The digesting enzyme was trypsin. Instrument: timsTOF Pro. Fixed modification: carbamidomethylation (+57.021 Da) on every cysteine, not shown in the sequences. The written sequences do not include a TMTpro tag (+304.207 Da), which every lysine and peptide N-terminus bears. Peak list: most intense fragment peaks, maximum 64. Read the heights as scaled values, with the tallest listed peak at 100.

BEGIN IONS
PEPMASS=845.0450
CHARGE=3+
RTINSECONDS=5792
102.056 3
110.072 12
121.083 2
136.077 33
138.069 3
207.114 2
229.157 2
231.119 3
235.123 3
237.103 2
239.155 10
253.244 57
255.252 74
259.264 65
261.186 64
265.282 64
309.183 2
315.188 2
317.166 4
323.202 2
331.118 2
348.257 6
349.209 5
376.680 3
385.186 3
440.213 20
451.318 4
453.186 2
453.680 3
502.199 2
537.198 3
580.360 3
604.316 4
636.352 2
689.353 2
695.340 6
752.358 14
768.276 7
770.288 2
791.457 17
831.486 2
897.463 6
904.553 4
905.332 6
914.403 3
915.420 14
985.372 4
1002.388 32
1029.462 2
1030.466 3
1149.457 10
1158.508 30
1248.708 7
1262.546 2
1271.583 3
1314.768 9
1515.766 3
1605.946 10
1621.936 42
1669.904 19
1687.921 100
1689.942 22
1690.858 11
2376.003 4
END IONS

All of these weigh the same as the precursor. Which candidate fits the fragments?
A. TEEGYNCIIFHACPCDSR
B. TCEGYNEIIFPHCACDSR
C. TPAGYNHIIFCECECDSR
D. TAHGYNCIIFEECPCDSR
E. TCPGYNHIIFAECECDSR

B, peptide TCEGYNEIIFPHCACDSR. The counts of b and y ions that match are 6 for A, 11 for B, 2 for C, 1 for D and 1 for E.

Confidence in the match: confident
Matched peaks:
m/z 102.056: E immonium
m/z 110.072: H immonium
m/z 136.077: Y immonium
m/z 695.340: b(3)
m/z 752.358: b(4)
m/z 768.276: y(6)
m/z 905.332: y(7)
m/z 915.420: b(5)
m/z 985.372: y(8)-NH3
m/z 1002.388: y(8)
m/z 1029.462: b(6)
m/z 1030.466: b(6) isotope
m/z 1149.457: y(9)
m/z 1158.508: b(7)
m/z 1262.546: y(10)
m/z 1271.583: b(8)